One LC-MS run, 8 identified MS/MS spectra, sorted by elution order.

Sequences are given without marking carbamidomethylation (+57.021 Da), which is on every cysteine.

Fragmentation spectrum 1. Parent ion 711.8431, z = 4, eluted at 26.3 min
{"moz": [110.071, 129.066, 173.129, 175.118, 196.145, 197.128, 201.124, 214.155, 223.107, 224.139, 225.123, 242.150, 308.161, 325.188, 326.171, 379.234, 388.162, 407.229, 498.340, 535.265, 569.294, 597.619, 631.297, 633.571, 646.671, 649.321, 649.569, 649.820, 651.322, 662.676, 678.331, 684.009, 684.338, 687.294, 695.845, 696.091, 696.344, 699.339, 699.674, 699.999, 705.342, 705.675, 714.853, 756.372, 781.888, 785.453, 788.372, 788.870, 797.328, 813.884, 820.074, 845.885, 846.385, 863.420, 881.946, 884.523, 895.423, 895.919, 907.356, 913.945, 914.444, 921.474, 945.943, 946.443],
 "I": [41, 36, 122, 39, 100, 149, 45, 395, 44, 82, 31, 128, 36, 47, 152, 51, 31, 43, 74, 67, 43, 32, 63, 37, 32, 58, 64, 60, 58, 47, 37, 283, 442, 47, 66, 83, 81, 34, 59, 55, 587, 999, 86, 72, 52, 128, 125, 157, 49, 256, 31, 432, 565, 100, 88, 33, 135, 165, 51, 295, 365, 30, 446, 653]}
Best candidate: SYHEEFNPPKEPM(+15.99)KDDVTGEPLIR
Reliability: high, 90%
Theoretical neutral mass: 2843.3436 Da
Explained intensity: 10%
Backbone bonds with an ion: 7 of 23
What each peak is:
Imm-H: 110.07
y1: 175.12
a2: 223.11
b3: 388.16
y4: 498.34
y17+++: 646.67
y22++++: 649.32
y22++++ isotope: 649.57
y22++++ 2nd isotope: 649.82
precursor-CH4SO++++: 695.85
precursor-CH4SO++++ isotope: 696.09
precursor-CH4SO++++ 2nd isotope: 696.34
y7: 785.45
y8: 884.52
b7: 907.36

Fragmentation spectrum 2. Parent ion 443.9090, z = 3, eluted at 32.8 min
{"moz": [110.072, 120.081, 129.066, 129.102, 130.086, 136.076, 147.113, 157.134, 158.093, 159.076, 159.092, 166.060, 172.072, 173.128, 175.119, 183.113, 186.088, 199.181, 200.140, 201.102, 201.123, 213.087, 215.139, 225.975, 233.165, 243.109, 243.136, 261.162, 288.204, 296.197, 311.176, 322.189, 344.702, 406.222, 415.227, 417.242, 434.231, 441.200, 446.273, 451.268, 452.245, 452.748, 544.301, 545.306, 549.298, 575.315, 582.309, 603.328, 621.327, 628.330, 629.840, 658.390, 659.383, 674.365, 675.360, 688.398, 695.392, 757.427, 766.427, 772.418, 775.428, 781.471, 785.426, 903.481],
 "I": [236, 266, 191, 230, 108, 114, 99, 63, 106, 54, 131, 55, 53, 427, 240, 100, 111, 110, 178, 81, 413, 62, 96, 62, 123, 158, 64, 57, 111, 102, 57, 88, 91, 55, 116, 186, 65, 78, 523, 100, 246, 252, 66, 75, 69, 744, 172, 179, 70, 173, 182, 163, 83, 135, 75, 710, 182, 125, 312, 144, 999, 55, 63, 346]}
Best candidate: AGNAIHAIMLYR
Reliability: very high, 99%
Theoretical neutral mass: 1328.7023 Da
Explained intensity: 27%
Backbone bonds with an ion: 9 of 11
What each peak is:
Imm-H: 110.07
b2: 129.07
Imm-Y: 136.08
y1-NH3: 158.09
y1: 175.12
b3: 243.11
internal AIH: 322.19
y3: 451.27
y7++: 452.25
y7++ isotope: 452.75
y9++: 544.30
y4: 582.31
y11-NH3++: 621.33
y11++: 629.84
y5: 695.39
y6: 766.43
y7: 903.48

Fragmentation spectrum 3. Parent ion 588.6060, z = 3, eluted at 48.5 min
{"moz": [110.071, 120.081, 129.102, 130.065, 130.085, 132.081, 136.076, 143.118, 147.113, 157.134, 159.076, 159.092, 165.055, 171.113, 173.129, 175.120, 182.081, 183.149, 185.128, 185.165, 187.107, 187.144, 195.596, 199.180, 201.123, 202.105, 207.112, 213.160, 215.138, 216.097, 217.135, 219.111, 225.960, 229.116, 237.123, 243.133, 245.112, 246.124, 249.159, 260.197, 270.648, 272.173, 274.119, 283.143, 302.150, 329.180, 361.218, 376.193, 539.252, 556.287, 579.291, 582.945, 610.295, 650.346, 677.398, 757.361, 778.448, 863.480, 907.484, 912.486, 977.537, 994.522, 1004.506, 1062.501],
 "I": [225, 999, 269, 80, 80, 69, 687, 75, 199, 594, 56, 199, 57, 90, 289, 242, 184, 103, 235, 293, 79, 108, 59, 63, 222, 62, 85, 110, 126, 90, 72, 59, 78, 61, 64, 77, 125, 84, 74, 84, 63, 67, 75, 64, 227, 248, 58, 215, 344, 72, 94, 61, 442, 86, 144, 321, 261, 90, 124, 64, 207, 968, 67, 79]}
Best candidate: LVSWYDNEFAYSNR
Reliability: high, 90%
Theoretical neutral mass: 1762.7951 Da
Explained intensity: 34%
Backbone bonds with an ion: 6 of 13
What each peak is:
Imm-F: 120.08
Imm-Y: 136.08
Imm-W: 159.09
y1: 175.12
a2: 185.17
b2: 213.16
y3: 376.19
y4: 539.25
y5: 610.30
y6: 757.36

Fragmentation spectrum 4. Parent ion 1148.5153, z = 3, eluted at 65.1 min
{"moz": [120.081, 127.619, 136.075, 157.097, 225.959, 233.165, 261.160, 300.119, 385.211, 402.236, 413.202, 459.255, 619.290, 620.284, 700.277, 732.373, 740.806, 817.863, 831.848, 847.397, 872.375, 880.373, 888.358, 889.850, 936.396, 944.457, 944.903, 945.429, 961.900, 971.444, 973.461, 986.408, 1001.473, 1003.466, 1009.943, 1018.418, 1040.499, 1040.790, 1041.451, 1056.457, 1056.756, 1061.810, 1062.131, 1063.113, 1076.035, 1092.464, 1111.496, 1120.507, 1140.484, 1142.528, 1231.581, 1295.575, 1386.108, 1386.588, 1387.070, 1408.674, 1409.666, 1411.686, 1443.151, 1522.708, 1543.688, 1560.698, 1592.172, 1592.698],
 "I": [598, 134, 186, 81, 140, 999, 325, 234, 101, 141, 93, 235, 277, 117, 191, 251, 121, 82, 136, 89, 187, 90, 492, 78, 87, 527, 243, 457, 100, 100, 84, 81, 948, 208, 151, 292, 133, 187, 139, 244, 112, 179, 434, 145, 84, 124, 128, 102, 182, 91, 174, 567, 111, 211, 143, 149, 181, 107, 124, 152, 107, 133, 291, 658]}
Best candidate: LFPSDLSQEDMHGDSVYNIM(+15.99)FGPDICGPGTK
Reliability: high, 90%
Theoretical neutral mass: 3442.5156 Da
Explained intensity: 50%
Backbone bonds with an ion: 13 of 30
What each peak is:
Imm-F: 120.08
Imm-Y: 136.08
a2: 233.17
b2: 261.16
internal PSD: 300.12
y4-NH3: 385.21
y4: 402.24
internal PSDL: 413.20
y5: 459.26
y6: 619.29
y7: 732.37
y8: 847.40
y9: 944.46
y10: 1001.47
b18-NH3++: 1009.94
precursor-H2O+++: 1142.53
y12-CH4SO: 1231.58
y12: 1295.58
y25++: 1386.11
y13: 1408.67
y13 isotope: 1409.67
y14: 1522.71
y28++: 1543.69
y29++: 1592.17

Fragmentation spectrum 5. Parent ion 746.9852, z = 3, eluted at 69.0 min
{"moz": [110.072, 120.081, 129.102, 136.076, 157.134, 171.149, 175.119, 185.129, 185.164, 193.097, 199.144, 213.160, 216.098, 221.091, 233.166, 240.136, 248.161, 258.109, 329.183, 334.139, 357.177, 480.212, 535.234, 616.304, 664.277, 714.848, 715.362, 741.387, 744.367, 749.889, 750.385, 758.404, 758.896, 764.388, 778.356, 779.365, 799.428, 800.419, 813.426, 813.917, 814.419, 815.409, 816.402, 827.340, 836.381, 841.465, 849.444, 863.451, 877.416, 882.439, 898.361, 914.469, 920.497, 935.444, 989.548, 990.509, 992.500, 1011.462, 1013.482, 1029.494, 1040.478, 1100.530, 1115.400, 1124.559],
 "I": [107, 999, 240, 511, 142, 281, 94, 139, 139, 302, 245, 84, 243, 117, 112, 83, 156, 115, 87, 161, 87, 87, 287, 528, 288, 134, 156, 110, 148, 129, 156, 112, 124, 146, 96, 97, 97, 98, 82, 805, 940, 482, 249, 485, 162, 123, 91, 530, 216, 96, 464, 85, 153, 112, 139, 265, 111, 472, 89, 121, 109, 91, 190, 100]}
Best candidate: GYFDEEMNEILAYEGDDTK
Reliability: high, 90%
Theoretical neutral mass: 2237.9311 Da
Explained intensity: 30%
Backbone bonds with an ion: 7 of 18
What each peak is:
Imm-F: 120.08
y1-H2O: 129.10
Imm-Y: 136.08
a2: 193.10
b2: 221.09
y2: 248.16
internal NEI: 357.18
y5: 535.23
y6: 664.28
y7: 827.34
y9: 1011.46
b9: 1115.40
y10: 1124.56
Probably co-isolated: M(+15.99)LVGM(+15.99)VDVIFADVAQPDQTR (3+, m/z 746.36): y1 175.12, y5 616.30, y6 744.37, b8 877.42, y8 914.47, y9 1029.49, y10 1100.53

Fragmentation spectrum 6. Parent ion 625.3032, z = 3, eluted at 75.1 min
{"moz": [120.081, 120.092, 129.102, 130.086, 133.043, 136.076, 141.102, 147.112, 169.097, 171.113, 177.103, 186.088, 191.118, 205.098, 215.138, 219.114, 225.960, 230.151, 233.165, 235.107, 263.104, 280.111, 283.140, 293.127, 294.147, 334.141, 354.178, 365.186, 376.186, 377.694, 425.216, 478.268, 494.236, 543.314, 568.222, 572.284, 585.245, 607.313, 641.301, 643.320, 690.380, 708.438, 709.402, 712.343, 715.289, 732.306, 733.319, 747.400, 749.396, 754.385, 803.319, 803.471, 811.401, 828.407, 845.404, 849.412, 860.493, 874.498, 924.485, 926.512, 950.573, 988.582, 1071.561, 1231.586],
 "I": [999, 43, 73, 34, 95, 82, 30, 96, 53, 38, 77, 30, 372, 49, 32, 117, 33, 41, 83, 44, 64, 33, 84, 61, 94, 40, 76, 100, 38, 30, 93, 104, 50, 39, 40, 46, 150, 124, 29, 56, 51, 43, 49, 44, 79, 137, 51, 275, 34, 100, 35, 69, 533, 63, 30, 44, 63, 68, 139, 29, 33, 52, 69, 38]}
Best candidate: AFPANAACFLGFELAM(+15.99)K
Reliability: very high, 99%
Theoretical neutral mass: 1872.8903 Da
Explained intensity: 76%
Backbone bonds with an ion: 12 of 16
Source protein: Mitochondrial carnitine/acylcarnitine carrier protein (slc25a20, A0A8D3DK59)
Protein positions: 281-297
What each peak is:
Imm-F: 120.08
y1-H2O: 129.10
y1-NH3: 130.09
Imm-C(cam): 133.04
internal PA-CO: 141.10
y1: 147.11
internal PA: 169.10
internal LG: 171.11
internal GF-CO: 177.10
internal AN: 186.09
a2: 191.12
internal GF: 205.10
b2: 219.11
y2-CH4SO: 230.15
internal PAN: 283.14
y2: 294.15
internal GFE: 334.14
internal PANA: 354.18
y3: 365.19
y6++: 377.69
internal PANAA: 425.22
y4: 478.27
y5-CH4SO: 543.31
b6: 572.28
internal PANAAC: 585.25
y5: 607.31
b7: 643.32
y6-CH4SO: 690.38
y7-CH4SO: 747.40
y6: 754.39
y7: 811.40
y15++: 828.41
y8-CH4SO: 860.49
y8: 924.49
y9: 1071.56
y10: 1231.59

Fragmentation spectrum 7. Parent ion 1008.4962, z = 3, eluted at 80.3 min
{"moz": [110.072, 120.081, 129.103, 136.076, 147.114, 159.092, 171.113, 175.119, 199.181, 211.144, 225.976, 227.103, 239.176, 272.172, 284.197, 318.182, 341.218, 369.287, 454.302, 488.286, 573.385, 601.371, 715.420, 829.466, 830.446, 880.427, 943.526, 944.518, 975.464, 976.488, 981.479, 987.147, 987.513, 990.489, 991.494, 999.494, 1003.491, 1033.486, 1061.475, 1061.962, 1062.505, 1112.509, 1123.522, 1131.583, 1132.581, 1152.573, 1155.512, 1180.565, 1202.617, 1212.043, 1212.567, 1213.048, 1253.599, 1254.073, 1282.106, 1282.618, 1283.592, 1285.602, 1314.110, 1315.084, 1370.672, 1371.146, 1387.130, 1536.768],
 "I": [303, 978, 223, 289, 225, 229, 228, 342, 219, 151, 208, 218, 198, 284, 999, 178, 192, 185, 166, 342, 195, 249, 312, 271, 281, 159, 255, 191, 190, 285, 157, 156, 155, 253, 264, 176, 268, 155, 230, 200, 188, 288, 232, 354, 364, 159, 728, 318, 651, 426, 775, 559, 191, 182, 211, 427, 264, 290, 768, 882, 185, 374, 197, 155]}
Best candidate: LGLLGFLSTGDEHM(+15.99)SGNFGMLDQVEALR
Reliability: very high, 99%
Theoretical neutral mass: 3022.4528 Da
Explained intensity: 48%
Backbone bonds with an ion: 15 of 27
What each peak is:
Imm-H: 110.07
Imm-F: 120.08
b2: 171.11
y1: 175.12
b3: 284.20
internal LGF: 318.18
internal GLLG: 341.22
b5: 454.30
y4: 488.29
b6: 601.37
y6: 715.42
y7: 830.45
y8: 943.53
b19++: 975.46
y19++: 1061.48
y21-CH4SO++: 1123.52
y10: 1131.58
y10 isotope: 1132.58
y21++: 1155.51
y22++: 1212.04
y23-CH4SO++: 1253.60
y24-CH4SO++: 1282.11
y24-CH4SO++ isotope: 1282.62
y23++: 1285.60
y24++: 1314.11
y14: 1536.77

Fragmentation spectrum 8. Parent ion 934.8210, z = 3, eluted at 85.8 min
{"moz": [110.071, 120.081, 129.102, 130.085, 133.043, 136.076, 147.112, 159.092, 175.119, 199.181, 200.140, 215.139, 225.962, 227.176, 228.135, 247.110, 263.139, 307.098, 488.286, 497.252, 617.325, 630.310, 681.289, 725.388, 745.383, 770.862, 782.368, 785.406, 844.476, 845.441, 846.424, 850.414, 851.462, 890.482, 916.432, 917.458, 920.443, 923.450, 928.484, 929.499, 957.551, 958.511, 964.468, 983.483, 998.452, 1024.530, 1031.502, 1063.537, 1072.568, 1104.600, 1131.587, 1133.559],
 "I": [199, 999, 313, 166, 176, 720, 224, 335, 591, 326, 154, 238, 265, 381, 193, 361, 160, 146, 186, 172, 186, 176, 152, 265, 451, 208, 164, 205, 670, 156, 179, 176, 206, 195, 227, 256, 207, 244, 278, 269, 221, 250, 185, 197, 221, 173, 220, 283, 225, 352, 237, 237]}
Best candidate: ILLLDEATSALDAENEFLVQEALER
Reliability: high, 90%
Theoretical neutral mass: 2801.4335 Da
Explained intensity: 26%
Backbone bonds with an ion: 7 of 24
What each peak is:
Imm-F: 120.08
y1: 175.12
a2: 199.18
b2: 227.18
y4: 488.29
y5: 617.33
y6: 745.38
y8: 957.55
y9: 1104.60

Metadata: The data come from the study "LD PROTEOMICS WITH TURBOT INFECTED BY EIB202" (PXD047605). The material is from Scophthalmus maximus. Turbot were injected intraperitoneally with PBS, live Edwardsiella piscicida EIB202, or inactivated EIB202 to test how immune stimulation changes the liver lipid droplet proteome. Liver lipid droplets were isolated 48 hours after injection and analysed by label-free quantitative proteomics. Sample conditions: material: liver lipid droplets; time: 48 hours post-injection; treatment: PBS injection (control). Proteolysis was carried out with trypsin. The measurements used Q Exactive HF as the mass spectrometer and HCD for fragmentation.